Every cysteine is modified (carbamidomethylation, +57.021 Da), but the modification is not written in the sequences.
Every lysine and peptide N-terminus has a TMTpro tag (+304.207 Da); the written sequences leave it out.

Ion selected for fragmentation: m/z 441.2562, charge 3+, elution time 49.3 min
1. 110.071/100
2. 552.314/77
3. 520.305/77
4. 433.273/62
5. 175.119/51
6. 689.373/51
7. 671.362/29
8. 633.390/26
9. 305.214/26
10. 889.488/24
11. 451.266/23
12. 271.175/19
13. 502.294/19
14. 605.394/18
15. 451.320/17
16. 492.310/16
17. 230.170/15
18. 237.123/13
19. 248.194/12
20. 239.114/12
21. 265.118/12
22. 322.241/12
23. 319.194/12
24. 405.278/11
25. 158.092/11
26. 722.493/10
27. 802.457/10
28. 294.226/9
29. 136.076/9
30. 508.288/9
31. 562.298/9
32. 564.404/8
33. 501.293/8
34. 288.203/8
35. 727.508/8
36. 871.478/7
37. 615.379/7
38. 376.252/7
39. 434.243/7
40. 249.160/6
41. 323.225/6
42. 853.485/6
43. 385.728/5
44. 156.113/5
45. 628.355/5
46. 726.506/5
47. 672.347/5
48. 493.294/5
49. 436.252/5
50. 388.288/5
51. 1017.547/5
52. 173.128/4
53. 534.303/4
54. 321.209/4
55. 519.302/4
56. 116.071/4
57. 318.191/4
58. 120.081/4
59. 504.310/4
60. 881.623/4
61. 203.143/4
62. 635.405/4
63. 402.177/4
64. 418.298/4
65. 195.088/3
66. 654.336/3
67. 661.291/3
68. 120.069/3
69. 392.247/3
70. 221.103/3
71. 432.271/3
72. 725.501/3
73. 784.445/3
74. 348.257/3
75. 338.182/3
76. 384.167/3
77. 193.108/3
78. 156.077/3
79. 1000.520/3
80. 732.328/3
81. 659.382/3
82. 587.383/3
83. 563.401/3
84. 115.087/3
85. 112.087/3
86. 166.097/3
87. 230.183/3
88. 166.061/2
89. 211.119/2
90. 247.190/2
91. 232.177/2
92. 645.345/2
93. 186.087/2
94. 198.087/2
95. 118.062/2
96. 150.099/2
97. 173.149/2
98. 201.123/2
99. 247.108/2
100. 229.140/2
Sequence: QSLHTYLR
Estimated probability: 99%
Calculated monoisotopic mass: 1320.7475 Da; Error: -0.5 ppm; Observed mass: 1320.747 Da; Stretches of unproven order: none
Assigned peaks:
110.071	immonium H
112.087	immonium R-NH3
136.076	immonium Y
158.092	y1-NH3
173.128	internal SL-CO
175.119	y1
201.123	internal SL
211.119	internal HT-CO
221.103	internal HT-H2O
237.123	internal TY-CO
239.114	internal HT
247.108	internal TY-H2O
265.118	internal TY
271.175	y2-NH3
288.203	y2
305.214	cleaved tag
338.182	internal SLH
384.167	internal HTY-H2O
385.728	b4²⁺
402.177	internal HTY
405.278	a1
433.273	b1
434.243	y3-NH3
436.252	b5²⁺
451.266	y3
492.310	a2
502.294	b2-H2O
520.305	b2
534.303	y4-H2O
552.314	y4
605.394	a3
615.379	b3-H2O
633.390	b3
671.362	y5-H2O
672.347	y5-NH3
689.373	y5
784.445	y6-H2O
802.457	y6
853.485	b5-H2O
871.478	y7-H2O
889.488	y7

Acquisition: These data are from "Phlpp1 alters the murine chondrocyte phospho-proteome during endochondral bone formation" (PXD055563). The sample derives from Mus musculus. Recorded for this sample: material: chondrocytes; extract: total protein (unenriched); fraction: 07. Digestion was done with trypsin. Instrument for these spectra: Orbitrap Fusion Lumos.